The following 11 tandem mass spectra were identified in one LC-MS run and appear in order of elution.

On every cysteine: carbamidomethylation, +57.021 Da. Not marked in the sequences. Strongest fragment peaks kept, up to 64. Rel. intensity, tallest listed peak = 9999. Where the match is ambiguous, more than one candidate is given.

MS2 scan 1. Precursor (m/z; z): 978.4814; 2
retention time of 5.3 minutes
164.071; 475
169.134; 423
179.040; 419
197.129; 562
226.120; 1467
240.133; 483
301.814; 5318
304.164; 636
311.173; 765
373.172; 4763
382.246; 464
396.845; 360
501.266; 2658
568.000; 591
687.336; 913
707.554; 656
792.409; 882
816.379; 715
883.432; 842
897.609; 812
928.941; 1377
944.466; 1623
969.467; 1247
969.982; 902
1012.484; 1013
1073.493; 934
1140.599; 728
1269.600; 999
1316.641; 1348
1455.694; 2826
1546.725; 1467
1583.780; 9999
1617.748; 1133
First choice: VPAAATEDKEKEADKPQE
Confidence: secure
Runners-up: nothing close
Fragment assignments:
- 169.13: a2
- 197.13: b2
- 226.12: internal PQ
- 240.13: internal PAA
- 311.17: internal PAAA
- 373.17: y3
- 501.27: y4
- 687.34: y6
- 792.41: b15++
- 816.38: y7
- 928.94: y17++
- 944.47: y8
- 969.47: precursor-H2O++
- 969.98: precursor-NH3++
- 1012.48: b10
- 1073.49: y9
- 1140.60: b11
- 1316.64: y11
- 1455.69: b14
- 1546.73: y13
- 1583.78: b15
- 1617.75: y14

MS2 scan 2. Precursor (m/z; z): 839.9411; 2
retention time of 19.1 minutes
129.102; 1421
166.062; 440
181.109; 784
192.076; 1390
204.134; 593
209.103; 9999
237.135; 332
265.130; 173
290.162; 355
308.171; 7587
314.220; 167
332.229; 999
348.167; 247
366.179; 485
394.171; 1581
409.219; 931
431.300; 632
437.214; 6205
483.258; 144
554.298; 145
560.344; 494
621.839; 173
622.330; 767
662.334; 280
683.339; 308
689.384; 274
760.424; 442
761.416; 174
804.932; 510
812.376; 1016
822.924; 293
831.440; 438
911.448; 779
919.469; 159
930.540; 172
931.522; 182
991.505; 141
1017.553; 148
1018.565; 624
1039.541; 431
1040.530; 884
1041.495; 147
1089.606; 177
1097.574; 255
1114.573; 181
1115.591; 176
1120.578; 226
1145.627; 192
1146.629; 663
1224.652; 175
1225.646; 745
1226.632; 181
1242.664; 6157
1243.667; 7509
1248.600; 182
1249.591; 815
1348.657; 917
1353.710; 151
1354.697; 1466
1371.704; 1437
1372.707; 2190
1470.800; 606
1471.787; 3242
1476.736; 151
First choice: AHVEPGASGLAEEVKGK
Confidence: secure
Runners-up: nothing close
Fragment assignments:
- 129.10: y1-H2O
- 181.11: a2
- 204.13: y2
- 209.10: b2
- 237.14: internal HV
- 290.16: b3-H2O
- 308.17: b3
- 314.22: y3-H2O
- 332.23: y3
- 366.18: b8-H2O++
- 409.22: a4
- 431.30: y4
- 437.21: b4
- 483.26: internal PGASGL
- 560.34: y5
- 621.84: y13++
- 662.33: b7
- 689.38: y6
- 760.42: y7
- 831.44: precursor-NH3++
- 919.47: b10
- 930.54: y9
- 1017.55: y10
- 1145.63: y12
- 1224.65: y13-H2O
- 1225.65: y13-NH3
- 1242.66: y13
- 1243.67: y13 M+1
- 1248.60: b13
- 1353.71: y14-H2O
- 1354.70: y14-NH3
- 1371.70: y14
- 1372.71: y14 M+1
- 1470.80: y15

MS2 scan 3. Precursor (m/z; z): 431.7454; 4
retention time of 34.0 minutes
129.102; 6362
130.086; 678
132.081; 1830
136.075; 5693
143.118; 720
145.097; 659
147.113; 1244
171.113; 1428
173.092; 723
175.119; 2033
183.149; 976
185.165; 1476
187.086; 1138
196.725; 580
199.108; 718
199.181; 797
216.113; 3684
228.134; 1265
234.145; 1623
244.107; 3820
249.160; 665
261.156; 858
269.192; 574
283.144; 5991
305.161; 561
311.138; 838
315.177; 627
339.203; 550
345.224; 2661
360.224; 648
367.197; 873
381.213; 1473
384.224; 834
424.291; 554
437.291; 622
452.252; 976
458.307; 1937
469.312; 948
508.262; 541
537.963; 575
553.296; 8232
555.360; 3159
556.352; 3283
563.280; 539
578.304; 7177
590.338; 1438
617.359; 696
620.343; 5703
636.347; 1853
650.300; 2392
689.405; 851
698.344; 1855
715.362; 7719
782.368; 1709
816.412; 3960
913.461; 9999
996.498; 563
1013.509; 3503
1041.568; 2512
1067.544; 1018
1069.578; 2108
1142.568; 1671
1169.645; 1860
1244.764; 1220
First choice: IKLNLGATPTHGAQFR
Confidence: probable
Runners-up: nothing close
Fragment assignments:
- 175.12: y1
- 305.16: y8+++
- 469.31: b4
- 563.28: y11-NH3++
- 578.30: y5
- 715.36: y6
- 816.41: y7
- 913.46: y8
- 996.50: y9-H2O
- 1067.54: y10-H2O
- 1142.57: y11

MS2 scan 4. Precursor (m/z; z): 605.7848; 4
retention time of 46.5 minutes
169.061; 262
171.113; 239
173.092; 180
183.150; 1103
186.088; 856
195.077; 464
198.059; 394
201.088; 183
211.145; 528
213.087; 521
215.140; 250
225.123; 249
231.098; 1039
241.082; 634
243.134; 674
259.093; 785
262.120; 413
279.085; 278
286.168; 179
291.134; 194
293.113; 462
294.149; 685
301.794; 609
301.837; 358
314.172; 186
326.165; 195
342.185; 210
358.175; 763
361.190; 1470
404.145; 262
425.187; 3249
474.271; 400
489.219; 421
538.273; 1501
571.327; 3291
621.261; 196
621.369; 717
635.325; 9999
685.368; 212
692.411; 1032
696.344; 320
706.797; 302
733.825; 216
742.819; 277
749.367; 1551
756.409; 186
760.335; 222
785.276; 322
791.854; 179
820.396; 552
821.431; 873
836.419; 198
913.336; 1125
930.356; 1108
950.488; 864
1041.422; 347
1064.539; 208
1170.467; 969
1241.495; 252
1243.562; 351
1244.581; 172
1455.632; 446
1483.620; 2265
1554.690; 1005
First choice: EEYEDHQKELEAVANPIMM[Oxidation]K
Confidence: probable
Runners-up: nothing close
Fragment assignments:
- 171.11: internal AV
- 173.09: internal EA-CO
- 183.15: internal PI-CO
- 186.09: internal AN
- 201.09: internal EA
- 211.15: internal PI
- 215.14: internal EL-CO
- 225.12: internal EL-H2O
- 231.10: a2
- 241.08: b2-H2O
- 243.13: internal EL
- 259.09: b2
- 279.09: internal MM[Oxidation]
- 293.11: internal EY
- 294.15: y2
- 314.17: internal LEA
- 342.19: internal PIM
- 361.19: y3-CH4SO
- 404.15: b3-H2O
- 425.19: y3
- 474.27: y4-CH4SO
- 489.22: internal PIMM[Oxidation]
- 538.27: y4
- 571.33: y5-CH4SO
- 635.33: y5
- 685.37: y6-CH4SO
- 706.80: b11-H2O++
- 742.82: b12-NH3++
- 749.37: y6
- 756.41: y7-CH4SO
- 785.28: b6-H2O
- 791.85: b13-H2O++
- 820.40: y7
- 913.34: b7-H2O
- 1041.42: b8-H2O
- 1170.47: b9-H2O
- 1483.62: b12-H2O

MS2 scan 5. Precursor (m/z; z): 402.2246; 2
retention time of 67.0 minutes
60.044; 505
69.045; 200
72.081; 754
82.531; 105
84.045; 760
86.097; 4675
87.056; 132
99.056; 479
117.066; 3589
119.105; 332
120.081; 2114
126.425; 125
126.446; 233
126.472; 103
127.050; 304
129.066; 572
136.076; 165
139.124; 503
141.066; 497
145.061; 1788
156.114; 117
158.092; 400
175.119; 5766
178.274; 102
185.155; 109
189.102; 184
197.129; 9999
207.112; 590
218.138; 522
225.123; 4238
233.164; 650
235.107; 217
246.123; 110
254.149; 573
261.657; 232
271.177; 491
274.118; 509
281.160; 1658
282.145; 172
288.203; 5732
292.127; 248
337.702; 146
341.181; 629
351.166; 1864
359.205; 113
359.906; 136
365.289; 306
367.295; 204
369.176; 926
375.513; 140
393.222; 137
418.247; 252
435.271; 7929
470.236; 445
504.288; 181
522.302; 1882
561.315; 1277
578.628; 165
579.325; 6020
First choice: [Gln->pyro-Glu]-QLGSFIR
Confidence: secure
Runners-up: nothing close
Fragment assignments:
- 60.04: imm(S)
- 84.05: a1
- 86.10: imm(L/I)
- 117.07: internal GS-CO
- 120.08: imm(F)
- 127.05: internal GS-H2O
- 145.06: internal GS
- 158.09: y1-NH3
- 175.12: y1
- 197.13: a2
- 207.11: b2-H2O
- 225.12: b2
- 235.11: internal SF
- 254.15: a3
- 261.66: y4++
- 271.18: y2-NH3
- 274.12: internal GSF-H2O
- 281.16: y5-H2O++
- 282.15: b3
- 288.20: y2
- 292.13: internal GSF
- 337.70: y6-H2O++
- 341.18: a4
- 351.17: b4-H2O
- 369.18: b4
- 393.22: precursor-H2O++
- 418.25: y3-NH3
- 435.27: y3
- 504.29: y4-H2O
- 522.30: y4
- 561.32: y5-H2O
- 579.33: y5

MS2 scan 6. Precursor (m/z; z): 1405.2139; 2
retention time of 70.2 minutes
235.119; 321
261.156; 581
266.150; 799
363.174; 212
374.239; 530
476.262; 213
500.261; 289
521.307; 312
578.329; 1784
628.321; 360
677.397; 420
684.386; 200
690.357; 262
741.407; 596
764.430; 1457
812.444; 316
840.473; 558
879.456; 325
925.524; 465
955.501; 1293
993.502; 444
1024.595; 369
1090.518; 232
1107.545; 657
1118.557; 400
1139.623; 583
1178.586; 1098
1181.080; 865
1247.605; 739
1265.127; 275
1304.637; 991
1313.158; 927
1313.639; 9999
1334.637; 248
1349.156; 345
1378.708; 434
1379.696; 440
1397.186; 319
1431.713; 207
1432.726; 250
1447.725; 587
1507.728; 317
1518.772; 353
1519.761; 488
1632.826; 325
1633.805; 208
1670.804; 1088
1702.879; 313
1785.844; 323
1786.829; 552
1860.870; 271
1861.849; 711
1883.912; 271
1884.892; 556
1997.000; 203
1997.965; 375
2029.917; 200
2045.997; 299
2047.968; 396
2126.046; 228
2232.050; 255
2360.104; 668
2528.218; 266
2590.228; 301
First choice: IAPPAPHQIVDYESLANNDSVGFLNK
Confidence: secure
Runners-up: nothing close
Fragment assignments:
- 235.12: internal PH
- 261.16: y2
- 266.15: internal APP
- 374.24: y3
- 476.26: internal PHQI
- 500.26: internal PPAPH
- 521.31: y4
- 578.33: y5
- 628.32: internal PPAPHQ
- 677.40: y6
- 684.39: b7
- 690.36: internal PHQIVD
- 764.43: y7
- 812.44: b8
- 879.46: y8
- 925.52: b9
- 993.50: y9
- 1024.60: b10
- 1090.52: y10-NH3
- 1107.55: y10
- 1139.62: b11
- 1178.59: y11
- 1304.64: y24-NH3++
- 1313.16: y24++
- 1378.71: y13
- 1431.71: b13
- 1432.73: b13 M+1
- 1507.73: y14
- 1518.77: b14
- 1670.80: y15
- 1702.88: b16
- 1785.84: y16
- 1884.89: y17
- 1997.97: y18
- 2046.00: b19
- 2126.05: y19
- 2528.22: y23

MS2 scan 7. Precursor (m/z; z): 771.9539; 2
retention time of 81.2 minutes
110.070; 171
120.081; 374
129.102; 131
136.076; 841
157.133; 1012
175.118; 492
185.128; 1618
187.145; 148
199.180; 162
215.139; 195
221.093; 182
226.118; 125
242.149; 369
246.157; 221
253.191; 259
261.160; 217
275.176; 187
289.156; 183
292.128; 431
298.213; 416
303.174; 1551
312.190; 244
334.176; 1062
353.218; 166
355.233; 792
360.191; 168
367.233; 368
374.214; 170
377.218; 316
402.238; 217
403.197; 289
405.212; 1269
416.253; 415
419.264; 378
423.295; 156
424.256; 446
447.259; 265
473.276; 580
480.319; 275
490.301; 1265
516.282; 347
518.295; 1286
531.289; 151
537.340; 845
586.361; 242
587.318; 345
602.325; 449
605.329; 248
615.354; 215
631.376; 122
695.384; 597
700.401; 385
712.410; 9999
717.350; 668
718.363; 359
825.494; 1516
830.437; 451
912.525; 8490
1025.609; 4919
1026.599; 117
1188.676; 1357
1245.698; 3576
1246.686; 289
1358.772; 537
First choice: ALLGYISIPQLQAR
Confidence: secure
Runners-up: nothing close
Fragment assignments:
- 136.08: imm(Y)
- 157.13: a2
- 175.12: y1
- 185.13: b2
- 221.09: internal GY
- 226.12: internal PQ
- 242.15: internal QL
- 246.16: y2
- 298.21: b3
- 334.18: internal LGY
- 355.23: b4
- 374.21: y3
- 447.26: internal LLGY
- 490.30: a5
- 518.30: b5
- 615.35: y5
- 631.38: b6
- 695.38: y6-NH3
- 700.40: b7-H2O
- 712.41: y6
- 825.49: y7
- 912.53: y8
- 1025.61: y9
- 1188.68: y10
- 1245.70: y11
- 1358.77: y12

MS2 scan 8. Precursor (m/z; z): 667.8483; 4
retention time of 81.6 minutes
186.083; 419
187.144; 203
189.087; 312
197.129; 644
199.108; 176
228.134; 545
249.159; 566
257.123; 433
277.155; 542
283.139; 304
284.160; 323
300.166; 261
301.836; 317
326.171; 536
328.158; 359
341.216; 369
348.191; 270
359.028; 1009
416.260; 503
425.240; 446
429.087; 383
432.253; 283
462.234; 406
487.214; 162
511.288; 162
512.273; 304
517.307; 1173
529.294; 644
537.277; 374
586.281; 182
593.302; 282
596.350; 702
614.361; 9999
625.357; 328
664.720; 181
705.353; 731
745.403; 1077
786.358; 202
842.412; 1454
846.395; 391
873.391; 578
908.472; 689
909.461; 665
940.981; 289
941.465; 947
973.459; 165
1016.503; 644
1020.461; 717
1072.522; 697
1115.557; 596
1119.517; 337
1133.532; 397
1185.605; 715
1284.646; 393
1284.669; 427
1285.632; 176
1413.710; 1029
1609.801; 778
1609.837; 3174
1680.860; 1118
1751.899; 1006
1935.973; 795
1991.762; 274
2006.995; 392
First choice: STLNLLFSGEIKDQDVYMPTAGLR
Confidence: probable
Runners-up: nothing close
Fragment assignments:
- 189.09: b2
- 284.16: b3-H2O
- 341.22: internal LNL
- 348.19: internal LFS
- 416.26: y4
- 487.21: internal KDQD
- 511.29: b5-H2O
- 512.27: b5-NH3
- 517.31: y5
- 529.29: b5
- 596.35: y6-H2O
- 614.36: y6
- 625.36: b6-NH3
- 745.40: y7
- 908.47: y8

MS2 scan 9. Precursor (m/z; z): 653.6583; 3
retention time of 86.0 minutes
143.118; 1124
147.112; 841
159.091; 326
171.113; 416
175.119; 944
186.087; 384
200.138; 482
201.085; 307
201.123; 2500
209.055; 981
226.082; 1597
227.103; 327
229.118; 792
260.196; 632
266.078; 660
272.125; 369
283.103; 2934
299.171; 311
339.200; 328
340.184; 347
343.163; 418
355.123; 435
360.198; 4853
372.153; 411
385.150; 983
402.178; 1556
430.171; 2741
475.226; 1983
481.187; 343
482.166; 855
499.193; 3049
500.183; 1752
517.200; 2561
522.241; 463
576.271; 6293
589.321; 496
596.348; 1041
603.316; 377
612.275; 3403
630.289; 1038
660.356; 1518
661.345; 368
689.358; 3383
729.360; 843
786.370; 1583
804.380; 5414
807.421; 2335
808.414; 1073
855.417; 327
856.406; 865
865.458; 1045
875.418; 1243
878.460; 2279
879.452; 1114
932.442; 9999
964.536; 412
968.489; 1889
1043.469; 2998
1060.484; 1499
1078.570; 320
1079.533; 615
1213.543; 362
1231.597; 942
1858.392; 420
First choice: [Gln->pyro-Glu]-QNGFSLVGIQGADITDGQR
Confidence: secure
Runners-up: nothing close
Fragment assignments:
- 143.12: internal GI-CO
- 171.11: internal GI
- 175.12: y1
- 186.09: internal QG
- 201.12: internal SL
- 209.06: b2-NH3
- 226.08: b2
- 229.12: internal DI
- 266.08: b3-NH3
- 283.10: b3
- 299.17: internal GIQ
- 360.20: y3
- 372.15: internal QGAD
- 402.18: a4
- 430.17: b4
- 475.23: y4
- 499.19: b5-H2O
- 500.18: b5-NH3
- 517.20: b5
- 522.24: y10-NH3++
- 576.27: y5
- 612.28: b6-H2O
- 630.29: b6
- 689.36: y6
- 729.36: b7
- 786.37: b8
- 804.38: y7
- 875.42: y8
- 932.44: y9
- 1043.47: y10-NH3
- 1060.48: y10

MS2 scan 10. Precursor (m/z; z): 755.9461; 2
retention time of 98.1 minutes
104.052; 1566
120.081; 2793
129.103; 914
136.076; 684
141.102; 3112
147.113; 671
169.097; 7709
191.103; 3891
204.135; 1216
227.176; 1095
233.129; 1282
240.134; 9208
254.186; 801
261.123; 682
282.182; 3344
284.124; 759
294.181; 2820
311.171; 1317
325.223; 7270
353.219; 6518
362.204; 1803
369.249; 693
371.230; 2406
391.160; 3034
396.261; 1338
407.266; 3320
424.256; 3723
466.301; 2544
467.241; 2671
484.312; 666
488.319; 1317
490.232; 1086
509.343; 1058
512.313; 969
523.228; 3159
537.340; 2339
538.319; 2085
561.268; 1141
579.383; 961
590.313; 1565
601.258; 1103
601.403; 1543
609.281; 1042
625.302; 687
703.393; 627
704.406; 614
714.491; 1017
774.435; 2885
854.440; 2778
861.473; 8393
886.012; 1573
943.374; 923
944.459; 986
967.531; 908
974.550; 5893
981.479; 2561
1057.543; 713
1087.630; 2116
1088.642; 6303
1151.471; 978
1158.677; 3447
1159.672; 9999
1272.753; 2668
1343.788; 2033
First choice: APAIALLSALVESAGK
Confidence: secure
Runners-up: nothing close
Fragment assignments:
- 129.10: y1-H2O
- 141.10: a2
- 147.11: y1
- 169.10: b2
- 204.14: y2
- 240.13: b3
- 282.18: internal PAI
- 325.22: a4
- 353.22: b4
- 362.20: y4
- 369.25: internal AIAL
- 371.23: internal SALV
- 396.26: a5
- 424.26: b5
- 466.30: internal PAIAL
- 509.34: a6
- 537.34: b6
- 579.38: internal PAIALL
- 590.31: y6
- 703.39: y7
- 774.44: y8
- 861.47: y9
- 974.55: y10
- 1087.63: y11
- 1158.68: y12

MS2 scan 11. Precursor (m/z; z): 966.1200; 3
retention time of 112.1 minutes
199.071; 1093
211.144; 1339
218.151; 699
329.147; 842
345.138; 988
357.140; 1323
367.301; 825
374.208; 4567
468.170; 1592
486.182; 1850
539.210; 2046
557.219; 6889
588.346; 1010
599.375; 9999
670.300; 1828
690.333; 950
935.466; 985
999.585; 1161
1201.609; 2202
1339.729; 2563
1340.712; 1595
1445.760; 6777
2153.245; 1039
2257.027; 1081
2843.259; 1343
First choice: [Gln->pyro-Glu]-QTGSEALYFSQCSDPNETWLPLLEK
Confidence: probable
Runners-up: nothing close
Fragment assignments:
- 211.14: internal LP
- 329.15: a4
- 345.14: internal NET
- 357.14: b4
- 468.17: b5-H2O
- 486.18: b5
- 539.21: b6-H2O
- 557.22: b6
- 599.38: y5
- 670.30: b7
- 999.59: y8
- 1339.73: y11

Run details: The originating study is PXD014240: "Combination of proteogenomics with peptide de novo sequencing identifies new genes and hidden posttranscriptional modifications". Species sampled: Sordaria macrospora. Sample conditions: strain: R19027 (wild type); genotype: wild type; genome: PRJNA391581; material: mycelium; time: 7 days; medium: BMM liquid medium; method: trypsin digestion, pH 8. Protein cleavage by trypsin.